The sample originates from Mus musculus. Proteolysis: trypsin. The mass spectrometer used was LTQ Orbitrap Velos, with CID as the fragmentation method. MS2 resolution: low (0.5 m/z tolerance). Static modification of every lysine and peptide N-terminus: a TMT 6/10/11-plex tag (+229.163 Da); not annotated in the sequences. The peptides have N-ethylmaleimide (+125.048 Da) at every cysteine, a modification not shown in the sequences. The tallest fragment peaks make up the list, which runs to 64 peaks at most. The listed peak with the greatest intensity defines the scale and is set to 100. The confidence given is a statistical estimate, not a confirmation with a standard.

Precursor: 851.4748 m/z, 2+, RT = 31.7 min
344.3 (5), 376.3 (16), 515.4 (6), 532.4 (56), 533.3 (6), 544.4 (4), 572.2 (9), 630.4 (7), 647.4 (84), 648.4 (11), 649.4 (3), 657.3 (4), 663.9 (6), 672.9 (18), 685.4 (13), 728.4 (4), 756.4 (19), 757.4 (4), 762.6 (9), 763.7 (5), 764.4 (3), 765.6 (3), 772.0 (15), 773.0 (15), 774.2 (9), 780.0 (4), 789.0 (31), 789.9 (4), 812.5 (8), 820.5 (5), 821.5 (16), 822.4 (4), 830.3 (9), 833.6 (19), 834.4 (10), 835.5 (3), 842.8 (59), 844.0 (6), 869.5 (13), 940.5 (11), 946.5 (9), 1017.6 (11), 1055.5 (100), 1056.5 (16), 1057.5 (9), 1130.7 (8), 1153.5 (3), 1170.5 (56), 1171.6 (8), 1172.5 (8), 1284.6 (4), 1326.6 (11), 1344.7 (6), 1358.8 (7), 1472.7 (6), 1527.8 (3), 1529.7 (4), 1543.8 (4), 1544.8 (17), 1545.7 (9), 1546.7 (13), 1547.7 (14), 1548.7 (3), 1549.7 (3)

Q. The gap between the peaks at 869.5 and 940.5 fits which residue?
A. Difference 71.0, in line with alanine (A) (residue mass 71.0).

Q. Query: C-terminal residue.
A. The residue is lysine (K).

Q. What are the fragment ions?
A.
  344.3 b1
  376.3 y1
  515.4 y2-NH3
  532.4 y2
  533.3 y2 isotope
  544.4 a2
  572.2 b2
  630.4 y3-NH3
  647.4 y3
  648.4 y3 isotope
  657.3 a3
  663.9 b9^2
  685.4 b3
  728.4 a4
  756.4 b4
  757.4 b4 isotope
  762.6 y4
  763.7 y4 isotope
  833.6 y5
  834.4 y5 isotope
  842.8 prec-H2O^2
  869.5 b5
  940.5 b6
  946.5 y6
  1017.6 y7
  1055.5 b7
  1056.5 b7 isotope
  1130.7 y8
  1153.5 b8-NH3
  1170.5 b8
  1171.6 b8 isotope
  1326.6 b9
  1358.8 y9

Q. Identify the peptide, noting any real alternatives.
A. NCLALADDRK
Estimated probability: 99%
Other contenders: -

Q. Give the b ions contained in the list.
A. b1, b2, b3, b4, b5, b6, b7, b8 and b9.

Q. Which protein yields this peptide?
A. Core histone macro-H2A.1 (Macroh2a1, Q9QZQ8), residues 293 to 302.

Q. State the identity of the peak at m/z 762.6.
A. The peak at m/z 762.6 is assigned to y4, which represents the last 4 residues (DDRK), charge 1+.